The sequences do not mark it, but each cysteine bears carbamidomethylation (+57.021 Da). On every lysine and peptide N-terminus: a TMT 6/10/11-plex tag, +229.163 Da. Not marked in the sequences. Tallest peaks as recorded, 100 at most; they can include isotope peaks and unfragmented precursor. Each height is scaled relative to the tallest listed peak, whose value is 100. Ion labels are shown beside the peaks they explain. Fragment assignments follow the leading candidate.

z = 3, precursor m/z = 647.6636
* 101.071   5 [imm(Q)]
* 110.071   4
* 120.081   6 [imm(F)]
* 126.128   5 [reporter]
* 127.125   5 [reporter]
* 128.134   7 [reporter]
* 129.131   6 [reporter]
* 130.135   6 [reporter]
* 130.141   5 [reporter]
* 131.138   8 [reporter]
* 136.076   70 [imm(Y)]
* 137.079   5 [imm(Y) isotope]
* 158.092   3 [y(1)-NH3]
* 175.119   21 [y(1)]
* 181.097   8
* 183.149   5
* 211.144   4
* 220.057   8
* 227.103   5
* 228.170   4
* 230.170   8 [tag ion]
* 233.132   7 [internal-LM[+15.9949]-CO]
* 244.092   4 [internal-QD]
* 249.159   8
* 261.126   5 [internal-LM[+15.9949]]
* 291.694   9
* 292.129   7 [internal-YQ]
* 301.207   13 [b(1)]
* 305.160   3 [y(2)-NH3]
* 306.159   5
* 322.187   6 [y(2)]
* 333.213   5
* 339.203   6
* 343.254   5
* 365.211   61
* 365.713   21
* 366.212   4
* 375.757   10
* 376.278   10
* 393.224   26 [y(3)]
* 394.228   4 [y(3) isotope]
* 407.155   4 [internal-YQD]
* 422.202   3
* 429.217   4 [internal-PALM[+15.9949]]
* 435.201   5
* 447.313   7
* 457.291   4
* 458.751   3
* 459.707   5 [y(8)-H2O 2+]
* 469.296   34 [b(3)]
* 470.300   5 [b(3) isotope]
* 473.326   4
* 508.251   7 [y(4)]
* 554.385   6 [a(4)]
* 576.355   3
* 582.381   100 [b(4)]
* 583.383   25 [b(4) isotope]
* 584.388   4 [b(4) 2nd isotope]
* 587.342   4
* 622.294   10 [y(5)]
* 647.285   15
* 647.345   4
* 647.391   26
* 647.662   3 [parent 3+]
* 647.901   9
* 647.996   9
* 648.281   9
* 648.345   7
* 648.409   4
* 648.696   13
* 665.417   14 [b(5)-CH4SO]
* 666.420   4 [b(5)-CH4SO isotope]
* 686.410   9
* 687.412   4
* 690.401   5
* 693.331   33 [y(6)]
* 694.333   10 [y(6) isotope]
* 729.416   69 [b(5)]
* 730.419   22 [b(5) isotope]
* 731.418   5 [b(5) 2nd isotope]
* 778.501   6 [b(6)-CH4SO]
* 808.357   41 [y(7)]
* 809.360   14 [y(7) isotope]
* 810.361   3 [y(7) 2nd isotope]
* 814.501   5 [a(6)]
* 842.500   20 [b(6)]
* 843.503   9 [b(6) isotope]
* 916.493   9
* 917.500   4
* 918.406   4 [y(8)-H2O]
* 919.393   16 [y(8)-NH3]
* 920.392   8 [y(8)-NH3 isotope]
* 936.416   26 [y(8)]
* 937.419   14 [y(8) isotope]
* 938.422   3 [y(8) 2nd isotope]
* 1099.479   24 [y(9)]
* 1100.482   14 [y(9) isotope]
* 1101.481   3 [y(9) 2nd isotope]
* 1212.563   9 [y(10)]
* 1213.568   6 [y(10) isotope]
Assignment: APALM[+15.9949]IYQDANDAFR
Confidence: secure, 99%
Not ruled out: none close
Precursor mass error: +1.3 ppm
Matched intensity: 71%
Backbone bonds with an ion: 13 of 14
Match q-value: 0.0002
Neutral mass: 1939.969 Da

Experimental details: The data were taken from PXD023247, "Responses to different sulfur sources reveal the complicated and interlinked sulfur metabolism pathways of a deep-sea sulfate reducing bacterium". The sample is from Oceanidesulfovibrio marinus. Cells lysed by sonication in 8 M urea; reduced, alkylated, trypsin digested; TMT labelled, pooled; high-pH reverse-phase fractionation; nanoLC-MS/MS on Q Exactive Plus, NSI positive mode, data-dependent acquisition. Sample conditions: run type: fraction series; strain: CS1; material: cells. Proteolysis: trypsin. Peptides were fragmented with HCD and the spectra were recorded on Q Exactive Plus.